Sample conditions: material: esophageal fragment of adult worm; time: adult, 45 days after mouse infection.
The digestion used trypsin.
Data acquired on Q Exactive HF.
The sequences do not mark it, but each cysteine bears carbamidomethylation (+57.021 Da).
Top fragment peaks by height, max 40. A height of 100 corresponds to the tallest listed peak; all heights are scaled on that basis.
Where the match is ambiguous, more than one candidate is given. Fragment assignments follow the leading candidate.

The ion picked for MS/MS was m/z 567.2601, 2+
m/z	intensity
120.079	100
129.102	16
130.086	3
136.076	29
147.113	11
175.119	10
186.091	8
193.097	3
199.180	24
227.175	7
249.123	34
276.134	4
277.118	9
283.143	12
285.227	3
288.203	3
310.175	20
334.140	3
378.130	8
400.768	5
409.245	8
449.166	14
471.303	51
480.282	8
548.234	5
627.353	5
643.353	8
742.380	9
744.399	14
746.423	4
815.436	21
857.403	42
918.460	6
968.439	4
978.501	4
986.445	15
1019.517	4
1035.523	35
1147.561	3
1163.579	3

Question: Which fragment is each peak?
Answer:
- 147.11: y1 +K
- 310.18: y2 +Y
- 409.25: y3 +V
- 480.28: y4 +A
- 627.35: y5 +F
- 742.38: y6 +D
- 857.40: y7 +D
- 986.45: y8 +E
- 277.12: b2 +FE
- 129.10: y1-H2O
- 130.09: y1-NH3
- 968.44: y8-H2O
- 249.12: a2
- 334.14: internal DFA
- 378.13: internal DDF
- 449.17: internal DDFA
- 120.08: F immonium
- 136.08: Y immonium

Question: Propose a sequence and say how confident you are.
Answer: FEDDFAVYK
Probability: 99%
Further peaks fit a co-eluting peptide: LLYFQGYATGDPAKR [z=3] - y1 175.12, b2 227.18, y4 471.30, y6 643.35, y7 744.40, y8 815.44, y9 978.50, y10 1035.52, y11 1163.58